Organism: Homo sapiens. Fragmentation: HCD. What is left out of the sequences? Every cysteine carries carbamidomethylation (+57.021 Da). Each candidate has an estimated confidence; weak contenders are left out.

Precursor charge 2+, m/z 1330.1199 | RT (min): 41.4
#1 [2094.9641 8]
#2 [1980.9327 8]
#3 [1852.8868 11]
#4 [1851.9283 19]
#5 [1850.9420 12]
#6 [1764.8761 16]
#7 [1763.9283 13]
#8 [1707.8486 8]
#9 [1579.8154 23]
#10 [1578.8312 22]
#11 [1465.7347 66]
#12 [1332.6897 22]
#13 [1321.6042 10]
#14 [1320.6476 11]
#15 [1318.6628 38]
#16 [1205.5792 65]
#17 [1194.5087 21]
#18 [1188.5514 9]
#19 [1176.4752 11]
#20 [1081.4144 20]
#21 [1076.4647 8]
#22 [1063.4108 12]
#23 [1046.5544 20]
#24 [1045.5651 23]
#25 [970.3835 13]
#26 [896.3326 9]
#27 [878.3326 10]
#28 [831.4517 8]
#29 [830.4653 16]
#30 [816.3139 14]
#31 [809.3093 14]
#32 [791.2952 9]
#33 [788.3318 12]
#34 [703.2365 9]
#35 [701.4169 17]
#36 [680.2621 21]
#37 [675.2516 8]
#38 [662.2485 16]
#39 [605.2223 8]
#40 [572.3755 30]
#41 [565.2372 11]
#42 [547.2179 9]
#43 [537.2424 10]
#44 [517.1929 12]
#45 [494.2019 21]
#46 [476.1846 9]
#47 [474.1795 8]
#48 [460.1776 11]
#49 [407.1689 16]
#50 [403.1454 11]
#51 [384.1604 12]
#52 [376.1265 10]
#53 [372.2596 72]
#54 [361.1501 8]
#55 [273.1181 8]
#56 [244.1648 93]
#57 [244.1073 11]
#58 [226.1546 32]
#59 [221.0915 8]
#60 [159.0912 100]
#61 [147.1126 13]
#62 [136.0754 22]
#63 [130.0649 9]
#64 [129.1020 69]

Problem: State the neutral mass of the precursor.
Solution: Subtract 1.00728 from the m/z and multiply the result by 2: 2658.225 Da.

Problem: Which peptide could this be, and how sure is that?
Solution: YGWSADESGQIFICSQEESIKPK, very high

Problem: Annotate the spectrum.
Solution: {"159.0912": "immonium W", "244.1648": "y2", "372.2596": "y3", "129.1020": "y1-H2O", "1465.7347": "y12", "1205.5792": "y10", "1318.6628": "y11", "226.1546": "y2-H2O", "572.3755": "y5", "1045.5651": "y9", "1578.8312": "y13", "136.0754": "immonium Y", "1194.5087": "b11", "680.2621": "b6", "494.2019": "b4", "1081.4144": "b10", "701.4169": "y6", "407.1689": "b3", "662.2485": "b6-H2O", "830.4653": "y7", "809.3093": "b7", "147.1126": "y1", "1763.9283": "y15", "1850.9420": "y16", "1063.4108": "b10-H2O", "244.1073": "internal GW", "403.1454": "internal SADE", "1176.4752": "b11-H2O", "565.2372": "b5", "1321.6042": "prec-NH3 2+", "537.2424": "a5", "878.3326": "b8-H2O", "376.1265": "internal CSQ", "791.2952": "b7-H2O", "1188.5514": "y10-NH3", "896.3326": "b8", "476.1846": "b4-H2O", "273.1181": "internal SGQ", "474.1795": "internal SQEE", "361.1501": "internal ICS", "221.0915": "b2", "2094.9641": "y18"}

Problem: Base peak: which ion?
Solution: Identity of m/z 159.0912: immonium W - the immonium ion of tryptophan.

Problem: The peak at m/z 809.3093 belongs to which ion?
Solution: The peak at m/z 809.3093 is the ion b7, which here means the first 7 residues (YGWSADE), charge 1+.